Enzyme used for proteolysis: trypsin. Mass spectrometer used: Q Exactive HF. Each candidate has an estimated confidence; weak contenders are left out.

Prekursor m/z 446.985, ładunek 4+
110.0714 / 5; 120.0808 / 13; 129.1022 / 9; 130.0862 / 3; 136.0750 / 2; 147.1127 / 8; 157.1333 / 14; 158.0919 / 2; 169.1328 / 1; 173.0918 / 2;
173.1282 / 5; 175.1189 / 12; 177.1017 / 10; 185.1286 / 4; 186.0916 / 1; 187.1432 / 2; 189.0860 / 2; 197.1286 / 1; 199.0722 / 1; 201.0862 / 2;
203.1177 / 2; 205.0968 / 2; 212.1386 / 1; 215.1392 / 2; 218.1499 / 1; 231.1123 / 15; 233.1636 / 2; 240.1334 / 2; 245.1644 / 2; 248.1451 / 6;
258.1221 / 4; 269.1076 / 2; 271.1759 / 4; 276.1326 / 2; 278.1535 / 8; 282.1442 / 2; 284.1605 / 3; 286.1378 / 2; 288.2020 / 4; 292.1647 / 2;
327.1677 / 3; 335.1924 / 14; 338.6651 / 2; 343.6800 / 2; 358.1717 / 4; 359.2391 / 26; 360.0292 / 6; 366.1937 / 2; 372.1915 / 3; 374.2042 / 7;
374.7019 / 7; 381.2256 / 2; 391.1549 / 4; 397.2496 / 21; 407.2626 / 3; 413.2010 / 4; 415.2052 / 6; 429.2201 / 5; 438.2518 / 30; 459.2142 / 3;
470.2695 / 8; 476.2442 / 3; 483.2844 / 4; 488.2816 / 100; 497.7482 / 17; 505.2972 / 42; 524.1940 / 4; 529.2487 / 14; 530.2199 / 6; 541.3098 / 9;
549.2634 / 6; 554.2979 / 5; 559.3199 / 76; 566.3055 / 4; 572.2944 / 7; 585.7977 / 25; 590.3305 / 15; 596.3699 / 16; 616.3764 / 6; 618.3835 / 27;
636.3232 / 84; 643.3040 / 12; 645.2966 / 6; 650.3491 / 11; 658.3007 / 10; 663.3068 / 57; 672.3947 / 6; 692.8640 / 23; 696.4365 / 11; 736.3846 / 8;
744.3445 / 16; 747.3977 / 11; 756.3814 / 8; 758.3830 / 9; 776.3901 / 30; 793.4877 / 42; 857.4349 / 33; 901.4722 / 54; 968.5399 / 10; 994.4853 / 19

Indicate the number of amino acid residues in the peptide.
Residue count: 15.

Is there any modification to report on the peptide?
Nope.

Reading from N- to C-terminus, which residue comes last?
Lysine [K].

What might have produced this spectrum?
AIESITLDREEIHMK
How sure: 0.99
Next best: none in contention

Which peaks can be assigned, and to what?
110.0714 = Imm-H | 129.1022 = y1-H2O+ | 130.0862 = y1-NH3+ | 147.1127 = y1+ | 157.1333 = a2+ | 185.1286 = b2+ | 278.1535 = y2+ | 415.2052 = y3+ | 529.2487 = y8++ | 585.7977 = y9++ | 636.3232 = y10++ | 692.8640 = y11++ | 736.3846 = y12++ | 857.4349 = y14++
Likely interfering peptide: GFTKDNLAEALR (3+, m/z 445.57): 175.1189 = y1+ | 205.0968 = b2+ | 288.2020 = y2+ | 359.2391 = y3+ | 488.2816 = y4+ | 549.2634 = b5+ | 559.3199 = y5+ | 663.3068 = b6+ | 776.3901 = b7+ | 901.4722 = y8+